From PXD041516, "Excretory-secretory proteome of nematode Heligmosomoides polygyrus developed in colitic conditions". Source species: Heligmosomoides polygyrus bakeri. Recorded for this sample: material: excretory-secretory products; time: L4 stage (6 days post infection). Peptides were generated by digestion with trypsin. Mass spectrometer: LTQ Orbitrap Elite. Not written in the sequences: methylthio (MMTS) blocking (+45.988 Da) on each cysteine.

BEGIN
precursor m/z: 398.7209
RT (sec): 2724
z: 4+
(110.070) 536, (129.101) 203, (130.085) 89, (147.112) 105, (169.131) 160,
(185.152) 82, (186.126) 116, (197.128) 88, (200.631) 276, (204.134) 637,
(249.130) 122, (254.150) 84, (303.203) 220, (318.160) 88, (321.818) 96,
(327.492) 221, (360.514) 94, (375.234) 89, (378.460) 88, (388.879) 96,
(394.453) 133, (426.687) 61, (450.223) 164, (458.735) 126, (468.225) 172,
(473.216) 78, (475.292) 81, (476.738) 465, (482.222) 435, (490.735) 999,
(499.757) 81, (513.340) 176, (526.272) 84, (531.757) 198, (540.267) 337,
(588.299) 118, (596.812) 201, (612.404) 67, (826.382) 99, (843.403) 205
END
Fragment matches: y1+ (147.112); y2+ (204.134); y3+ (303.203); y4++ (200.631); y5+ (513.340); y6+ (612.404); y7++ (375.234); y9++ (475.292); b7+ (843.403); b8++ (490.735); b8+++ (327.492); b9++ (540.267); b9+++ (360.514); b10++ (596.812); y1-H2O+ (129.101); y1-NH3+ (130.085); b7-NH3+ (826.382); b8-NH3++ (482.222); b9-NH3++ (531.757); b10-NH3++ (588.299); int. PV (197.128); int. PVG (254.150); Imm-H (110.070)
Peptide: KHTM(ox)ESLHVIPVGK
Certainty: 0.99
Modifications: oxidation on M4; Formula: C70H118N20O20S; Theoretical neutral mass: 1590.8552 Da; Intensity explained: 72%; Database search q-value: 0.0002; Residues whose order the peaks leave open: K1-E5, S6-L7